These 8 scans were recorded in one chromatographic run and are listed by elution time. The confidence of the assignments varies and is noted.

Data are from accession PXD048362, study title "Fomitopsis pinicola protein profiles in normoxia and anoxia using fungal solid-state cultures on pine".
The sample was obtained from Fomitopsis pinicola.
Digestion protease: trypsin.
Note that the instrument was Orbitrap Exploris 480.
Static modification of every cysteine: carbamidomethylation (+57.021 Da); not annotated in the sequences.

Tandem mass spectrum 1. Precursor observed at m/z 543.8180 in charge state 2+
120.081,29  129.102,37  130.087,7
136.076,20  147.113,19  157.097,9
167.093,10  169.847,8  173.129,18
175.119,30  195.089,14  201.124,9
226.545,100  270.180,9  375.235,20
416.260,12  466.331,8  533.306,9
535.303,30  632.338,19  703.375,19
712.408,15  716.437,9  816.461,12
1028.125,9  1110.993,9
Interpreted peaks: 129.102 (a2) | 175.119 (y1) | 703.375 (y7) | 632.338 (y6) | 416.260 (y4) | 816.461 (y8) | 270.180 (b3) | 157.097 (b2)
Peptide: GVLLATDVAAR as its M+1 isotope (high)
PTMs: none

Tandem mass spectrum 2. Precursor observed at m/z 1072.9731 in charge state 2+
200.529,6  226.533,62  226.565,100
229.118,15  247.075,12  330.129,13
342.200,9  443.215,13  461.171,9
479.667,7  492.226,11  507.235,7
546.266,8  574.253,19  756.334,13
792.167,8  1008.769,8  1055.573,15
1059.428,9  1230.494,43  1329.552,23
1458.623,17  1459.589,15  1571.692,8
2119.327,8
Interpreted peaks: 1230.494 (y11) | 1329.552 (y12) | 574.253 (b5) | 1458.623 (y13) | 229.118 (b2) | 443.215 (b4) | 330.129 (internal DVD) | 756.334 (y6) | 492.226 (y4) | 1059.428 (y9) | 461.171 (internal DVDM) | 342.200 (internal LEV) | 1571.692 (y14)
Peptide: IDVDMLEVGNGN(+0.98)MTYDETK (moderate) / IDVDMLEVGN(+0.98)GNMTYDETK (very low)
Positional isomers that this scan does not fully resolve.

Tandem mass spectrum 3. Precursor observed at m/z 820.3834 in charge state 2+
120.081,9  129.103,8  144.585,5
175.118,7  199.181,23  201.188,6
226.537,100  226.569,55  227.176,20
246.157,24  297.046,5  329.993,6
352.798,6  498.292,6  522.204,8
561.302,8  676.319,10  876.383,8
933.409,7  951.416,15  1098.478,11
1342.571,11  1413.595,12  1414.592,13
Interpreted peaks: 246.157 (y2) | 199.181 (a2) | 227.176 (b2) | 951.416 (y8) | 1414.592 (y12 isotope) | 1413.595 (y12) | 1098.478 (y9) | 1342.571 (y11) | 676.319 (y6) | 120.081 (immonium F) | 561.302 (y5) | 876.383 (y7-H2O) | 175.118 (y1) | 933.409 (y8-H2O)
Peptide: ILADEFGW(+31.99)DVTDAR (high)
PTMs: dioxidation on W8

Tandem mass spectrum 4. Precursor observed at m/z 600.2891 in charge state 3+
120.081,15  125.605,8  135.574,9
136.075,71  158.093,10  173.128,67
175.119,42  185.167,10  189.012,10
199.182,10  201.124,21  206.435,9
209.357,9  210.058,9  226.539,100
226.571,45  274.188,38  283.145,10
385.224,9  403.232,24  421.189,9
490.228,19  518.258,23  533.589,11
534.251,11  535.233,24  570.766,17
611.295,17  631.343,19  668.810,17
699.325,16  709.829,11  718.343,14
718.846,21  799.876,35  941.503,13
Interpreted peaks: 136.075 (immonium Y) | 173.128 (a2) | 175.119 (y1) | 274.188 (y2) | 799.876 (y13++) | 403.232 (y3) | 518.258 (y4) | 718.846 (y12++ isotope) | 201.124 (b2) | 631.343 (y5) | 668.810 (y11++) | 611.295 (y10++) | 718.343 (y12++) | 941.503 (y8) | 533.589 (y13+++) | 709.829 (y12-NH3++) | 158.093 (y1-NH3) | 385.224 (y3-H2O)
Peptide: SLYVDLEPNVIDEVR + a calcium ion in place of two protons (+37.947 Da) (site open) (high)

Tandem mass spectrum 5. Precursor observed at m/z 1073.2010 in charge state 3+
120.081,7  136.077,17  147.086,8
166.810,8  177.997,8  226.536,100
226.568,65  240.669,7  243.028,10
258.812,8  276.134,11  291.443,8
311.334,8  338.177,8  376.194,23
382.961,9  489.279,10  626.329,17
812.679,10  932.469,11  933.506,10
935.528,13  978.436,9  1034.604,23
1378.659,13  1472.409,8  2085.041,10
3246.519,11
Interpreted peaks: 376.194 (y3) | 1034.604 (b9) | 626.329 (b5) | 935.528 (b8) | 489.279 (y4) | 120.081 (immonium F)
Peptide: LLDHFPLVVFQTGSGTQSNMN(+0.98)VNEVISNR (very low) / LLDHFPLVVFQTGSGTQSNMNVN(+0.98)EVISNR (very low) / LLDHFPLVVFQTGSGTQSN(+0.98)MNVNEVISNR (very low)

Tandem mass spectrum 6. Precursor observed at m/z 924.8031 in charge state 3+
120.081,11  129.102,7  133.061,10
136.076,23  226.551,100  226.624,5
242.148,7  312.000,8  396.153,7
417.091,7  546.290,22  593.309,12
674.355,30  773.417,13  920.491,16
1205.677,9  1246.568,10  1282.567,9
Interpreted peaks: 674.355 (y8) | 136.076 (immonium Y) | 546.290 (y6) | 920.491 (y10) | 773.417 (y9) | 120.081 (immonium F) | 129.102 (y1-H2O) | 242.148 (b2)
Peptide: IQTQVFQALYTTDENVFVGAPTGSGK as its M+1 isotope (low)

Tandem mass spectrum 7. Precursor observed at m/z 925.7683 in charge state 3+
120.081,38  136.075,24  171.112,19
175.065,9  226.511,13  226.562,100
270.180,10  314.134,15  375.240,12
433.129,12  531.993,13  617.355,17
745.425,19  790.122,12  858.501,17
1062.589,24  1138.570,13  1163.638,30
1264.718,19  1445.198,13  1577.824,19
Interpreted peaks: 120.081 (immonium F) | 1163.638 (y10) | 1062.589 (y9) | 745.425 (y6) | 1577.824 (y14) | 617.355 (y5) | 858.501 (y7) | 314.134 (internal PTD) | 375.240 (y3)
Peptide: QSSM(+15.99)DELGGFEPTDTTGFIQIESIR as its M+1 isotope (high)
PTMs: oxidation on M4

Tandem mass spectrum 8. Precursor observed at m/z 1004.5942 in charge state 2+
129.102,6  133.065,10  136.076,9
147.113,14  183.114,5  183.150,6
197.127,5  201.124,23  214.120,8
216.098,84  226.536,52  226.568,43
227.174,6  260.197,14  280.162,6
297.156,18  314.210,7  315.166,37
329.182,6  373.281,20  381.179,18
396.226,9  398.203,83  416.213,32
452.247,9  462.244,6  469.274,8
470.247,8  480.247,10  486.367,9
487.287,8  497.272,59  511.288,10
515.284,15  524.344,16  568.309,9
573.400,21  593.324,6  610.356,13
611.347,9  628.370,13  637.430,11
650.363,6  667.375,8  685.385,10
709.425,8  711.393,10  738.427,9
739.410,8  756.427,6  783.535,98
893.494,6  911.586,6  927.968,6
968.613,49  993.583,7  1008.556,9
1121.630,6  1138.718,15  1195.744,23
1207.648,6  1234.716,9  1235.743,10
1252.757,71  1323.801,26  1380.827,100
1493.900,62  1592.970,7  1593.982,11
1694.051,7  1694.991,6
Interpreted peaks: 1380.827 (y15) | 783.535 (y7) | 216.098 (b2) | 398.203 (b4-H2O) | 1252.757 (y13) | 1493.900 (y16) | 497.272 (b5-H2O) | 968.613 (y9) | 315.166 (b3) | 416.213 (b4) | 1323.801 (y14) | 201.124 (internal VT) | 1195.744 (y12) | 573.400 (y5) | 373.281 (y3) | 297.156 (b3-H2O) | 524.344 (internal PLSLL) | 515.284 (b5) | 1138.718 (y11) | 147.113 (y1) | 260.197 (y2) | 628.370 (b6) | 610.356 (b6-H2O) | 1593.982 (y17 isotope) | 637.430 (internal PLSLLL) | 1235.743 (y13-NH3) | 685.385 (b7) | 396.226 (internal IGQP) | 486.367 (y4) | 611.347 (b6-NH3) | 667.375 (b7-H2O) | 739.410 (b8-NH3) | 214.120 (internal NV) | 487.287 (a5) | 1592.970 (y17) | 314.210 (internal TVL) | 129.102 (y1-H2O) | 911.586 (y8) | 1207.648 (b14-H2O) | 756.427 (b8) | 227.174 (internal LL) | 183.114 (internal VT-H2O)
Peptide: TNVTVLGAGGGIGQPLSLLLK (very high)
PTMs: none